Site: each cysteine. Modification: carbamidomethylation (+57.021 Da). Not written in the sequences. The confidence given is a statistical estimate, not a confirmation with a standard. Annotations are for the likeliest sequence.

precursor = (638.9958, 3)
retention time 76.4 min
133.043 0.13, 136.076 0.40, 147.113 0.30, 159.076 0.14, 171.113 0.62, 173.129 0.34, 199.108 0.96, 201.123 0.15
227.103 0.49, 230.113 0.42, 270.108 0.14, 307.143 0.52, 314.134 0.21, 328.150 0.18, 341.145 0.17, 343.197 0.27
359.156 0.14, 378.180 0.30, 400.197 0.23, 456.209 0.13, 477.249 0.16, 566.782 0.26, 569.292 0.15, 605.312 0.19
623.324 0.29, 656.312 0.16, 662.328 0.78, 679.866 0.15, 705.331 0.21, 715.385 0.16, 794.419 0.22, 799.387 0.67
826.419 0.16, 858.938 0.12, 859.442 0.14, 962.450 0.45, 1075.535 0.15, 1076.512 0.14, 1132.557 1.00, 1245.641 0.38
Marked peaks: y1 147.113, y2 307.143, y3 378.180, y4 477.249, y5 605.312, y6 662.328, y7 799.387, y7^2 400.197, y8 962.450, y9 1075.535, y10 1132.557, y10^2 566.782, y11 1245.641, y11^2 623.324, y12^2 679.866, y13^2 715.385, y15^2 794.419, y16^2 858.938, b2 199.108, b3 328.150, a2 171.113, SA internal 159.076, PE internal 227.103, SAA internal 230.113, PES internal 314.134, SAAL internal 343.197, ESAA internal 359.156, PESAA internal 456.209, PESAAL internal 569.292, C(cam) immonium 133.043, Y immonium 136.076, y16^2 13C 859.442
Sequence: TPESAALIGLYHGQVACK - almost certain, 99%
Modifications: only the fixed ones; Explained intensity: 88%; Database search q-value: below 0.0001; Neutral mass: 1913.966 Da

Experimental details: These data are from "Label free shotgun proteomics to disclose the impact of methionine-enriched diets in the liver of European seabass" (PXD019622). Sample from Dicentrarchus labrax. Recorded for this sample: material: liver; time: 85 days of feeding. Digestion enzyme: trypsin. For these measurements the instrument was Q Exactive.